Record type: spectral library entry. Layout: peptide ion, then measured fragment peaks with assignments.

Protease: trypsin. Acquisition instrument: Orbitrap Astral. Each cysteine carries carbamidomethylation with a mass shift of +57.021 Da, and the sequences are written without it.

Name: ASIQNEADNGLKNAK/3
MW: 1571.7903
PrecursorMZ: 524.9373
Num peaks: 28
129.102 185 y1-H2O
131.081 140 a2
147.112 174 y1
159.076 166 b2
173.128 314
201.122 85 y2-NH3
242.149 146 int. IQ
244.092 95 int. NE
254.149 191 b3-H2O
332.192 138 y3
372.721 147 y7(2+)
428.883 91
430.234 110 y8(2+)
465.753 140 y9(2+)
502.676 120
530.273 104 y10(2+)
578.781 121 y11-NH3(2+)
587.295 301 y11(2+)
630.391 96 y6
633.808 135
634.305 154
634.806 195
642.319 307 y12-H2O(2+)
642.810 999 y12-NH3(2+)
651.324 313 y12(2+)
744.433 99 y7
859.463 94 y8
930.502 125 y9
Certainty: 0.99

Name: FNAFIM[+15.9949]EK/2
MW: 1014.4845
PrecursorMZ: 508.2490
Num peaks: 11
120.080 999 immonium F
217.097 155
262.118 368 b2
423.191 280 y3
435.201 199
491.137 215
510.132 162
510.257 258
536.275 210 y4
683.345 228 y5
754.381 193 y6
Certainty: 0.99

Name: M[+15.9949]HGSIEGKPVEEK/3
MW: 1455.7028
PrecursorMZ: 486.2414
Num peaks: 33
129.102 999 y1-H2O
130.086 115 y1-NH3
147.113 198 y1
169.133 110 int. PV-CO
186.124 305 int. GK
197.128 75 int. PV
221.103 202 b2-CH4SO
258.144 169 y2-H2O
276.155 171 y2
285.101 178 b2
301.163 213 y5(2+)
326.171 118 int. PVE
387.187 130 y3-H2O
393.721 106 y7(2+)
405.188 86
429.154 87 b4
437.229 82 y12(3+)
453.234 103
455.214 96 int. PVEE
456.235 84
459.233 119
459.567 120
479.234 75
504.265 73 y4
524.228 99 b5-H2O
542.239 86 b5
586.810 145 y11(2+)
587.312 154 y11(2+)+i
601.318 672 y5
656.304 73
664.302 74 b7-CH4SO
671.282 133 b6
728.302 82 b7
Certainty: 0.99